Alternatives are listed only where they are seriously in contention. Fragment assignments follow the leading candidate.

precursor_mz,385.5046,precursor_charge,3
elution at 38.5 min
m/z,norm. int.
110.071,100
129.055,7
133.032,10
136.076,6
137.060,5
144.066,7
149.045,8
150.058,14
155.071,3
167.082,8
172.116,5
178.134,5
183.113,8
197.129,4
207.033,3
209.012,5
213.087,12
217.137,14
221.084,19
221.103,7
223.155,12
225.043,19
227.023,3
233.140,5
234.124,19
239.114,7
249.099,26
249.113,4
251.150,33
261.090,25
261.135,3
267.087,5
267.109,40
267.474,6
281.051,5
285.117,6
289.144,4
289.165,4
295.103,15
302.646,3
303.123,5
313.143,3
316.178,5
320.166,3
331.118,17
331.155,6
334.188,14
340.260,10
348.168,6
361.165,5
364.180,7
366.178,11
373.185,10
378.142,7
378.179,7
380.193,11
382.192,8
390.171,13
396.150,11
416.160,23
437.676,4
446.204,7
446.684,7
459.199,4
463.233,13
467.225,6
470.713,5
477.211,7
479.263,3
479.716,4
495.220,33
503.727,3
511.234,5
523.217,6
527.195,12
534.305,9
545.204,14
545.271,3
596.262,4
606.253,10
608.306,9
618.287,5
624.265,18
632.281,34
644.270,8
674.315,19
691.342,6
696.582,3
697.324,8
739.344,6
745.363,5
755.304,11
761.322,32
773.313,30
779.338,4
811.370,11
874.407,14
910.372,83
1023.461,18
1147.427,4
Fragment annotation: y1+ +M = 150.058; y3+ +HE = 416.160; y4+ +E = 545.204; y5+ +V = 644.270; y6+ +E = 773.313; y7+ +H = 910.372; y8+ +I = 1023.461; b3+ +MIH = 382.192; b4+ +E = 511.234; b6+ +VE = 739.344; y2-H2O+ = 261.090; y4-H2O+ = 527.195; y6-H2O+ = 755.304; y7-H2O++ = 446.684; b3-H2O+ = 364.180; a2+ = 217.137; int(HEV-H2O) = 348.168; int(HEV) = 366.178; int(EHE-H2O) = 378.142; int(IHE) = 380.193; int(EHE) = 396.150; int(IHEV) = 479.263; int(HEVE) = 495.220; Imm-H = 110.071
Peptide: MIHEVEHEM
Chance of being right: 99%
Next best: none found
Mass error: +2.0 ppm; Cleavages seen: 7 of 8; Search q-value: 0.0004; Taxon: Homo sapiens; Measured neutral mass: 1153.492 Da; Order taken from the database: H7-E8

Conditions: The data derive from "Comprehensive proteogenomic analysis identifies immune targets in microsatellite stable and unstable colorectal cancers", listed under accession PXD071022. The biological source of the sample is Homo sapiens. Experimental condition: material: primary tumor tissue (rectum); clinical group: rectum adenocarcinoma; extract: HLA class I peptides (W6/32 immunoprecipitation). These are peptides measured without any protease digest. MS used: Orbitrap Ascend.